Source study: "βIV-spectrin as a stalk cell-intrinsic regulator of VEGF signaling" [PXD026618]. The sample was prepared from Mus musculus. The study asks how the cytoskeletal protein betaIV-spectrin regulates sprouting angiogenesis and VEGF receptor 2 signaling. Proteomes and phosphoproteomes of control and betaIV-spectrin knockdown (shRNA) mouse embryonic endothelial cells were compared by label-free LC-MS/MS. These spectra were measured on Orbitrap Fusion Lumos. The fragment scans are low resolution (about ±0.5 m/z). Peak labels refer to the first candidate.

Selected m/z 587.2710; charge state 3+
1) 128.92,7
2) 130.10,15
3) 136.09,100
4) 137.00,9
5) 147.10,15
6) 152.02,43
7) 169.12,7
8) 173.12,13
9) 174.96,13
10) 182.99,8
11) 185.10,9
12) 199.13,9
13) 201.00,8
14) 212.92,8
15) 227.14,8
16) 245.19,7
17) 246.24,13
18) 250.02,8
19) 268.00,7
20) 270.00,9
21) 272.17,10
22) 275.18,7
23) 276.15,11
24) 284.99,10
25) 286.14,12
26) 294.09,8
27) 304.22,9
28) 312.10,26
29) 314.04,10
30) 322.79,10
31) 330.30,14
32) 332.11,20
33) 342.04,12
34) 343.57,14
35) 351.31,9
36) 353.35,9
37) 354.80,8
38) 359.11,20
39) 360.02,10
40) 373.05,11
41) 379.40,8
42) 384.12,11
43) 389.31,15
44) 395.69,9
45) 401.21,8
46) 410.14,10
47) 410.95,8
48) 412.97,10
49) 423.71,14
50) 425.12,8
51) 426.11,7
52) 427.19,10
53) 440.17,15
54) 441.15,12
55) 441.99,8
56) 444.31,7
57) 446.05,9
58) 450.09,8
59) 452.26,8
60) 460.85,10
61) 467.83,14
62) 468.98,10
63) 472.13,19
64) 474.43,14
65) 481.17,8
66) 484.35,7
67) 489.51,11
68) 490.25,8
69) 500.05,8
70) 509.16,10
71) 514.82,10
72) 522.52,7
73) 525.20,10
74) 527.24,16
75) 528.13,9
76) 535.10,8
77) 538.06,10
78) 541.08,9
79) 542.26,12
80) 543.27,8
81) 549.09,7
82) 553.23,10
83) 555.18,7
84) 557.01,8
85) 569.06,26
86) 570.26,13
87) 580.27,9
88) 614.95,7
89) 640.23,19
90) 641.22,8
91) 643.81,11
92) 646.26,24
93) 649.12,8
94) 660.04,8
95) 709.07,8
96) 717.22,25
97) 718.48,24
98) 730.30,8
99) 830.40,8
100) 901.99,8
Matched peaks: nothing assigned
Ranking: no reliable match